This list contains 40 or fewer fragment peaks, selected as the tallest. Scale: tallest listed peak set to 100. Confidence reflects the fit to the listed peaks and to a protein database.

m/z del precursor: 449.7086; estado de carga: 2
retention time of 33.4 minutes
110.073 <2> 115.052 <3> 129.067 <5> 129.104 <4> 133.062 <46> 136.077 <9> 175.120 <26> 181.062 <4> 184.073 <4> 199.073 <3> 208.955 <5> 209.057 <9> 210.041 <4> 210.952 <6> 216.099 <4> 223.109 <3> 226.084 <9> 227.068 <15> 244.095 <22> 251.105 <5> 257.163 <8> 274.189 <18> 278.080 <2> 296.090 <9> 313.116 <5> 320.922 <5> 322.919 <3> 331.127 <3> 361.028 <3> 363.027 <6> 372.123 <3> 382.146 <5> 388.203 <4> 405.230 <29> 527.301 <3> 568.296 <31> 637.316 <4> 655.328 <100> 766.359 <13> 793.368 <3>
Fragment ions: y1 175.120; y2 274.189; y3 405.230; y4 568.296; y5 655.328; b2 244.095; b3 331.127; y2-NH3 257.163; y3-NH3 388.203; y5-H2O 637.316; y6-NH3 766.359; b2-H2O 226.084; b2-NH3 227.068; b3-H2O 313.116; a2 216.099; int. SY-CO 223.109; int. SY 251.105; int. SYM 382.146; Imm-Y 136.077
Match: N(deam)QSYMVR (85%); else NQ(deam)SYMVR (15%)
Localization is not certain.
Monoisotopic mass: 897.4015 Da; Matched intensity: 70%; Backbone bonds with an ion: 5 of 6; Protein: Urokinase plasminogen activator surface receptor (PLAUR, Q03405); Taxon: Homo sapiens; Measured neutral mass: 897.403 Da

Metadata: The sample derives from Homo sapiens. The protein sample was treated with trypsin for digestion. Fragmentation was done with HCD.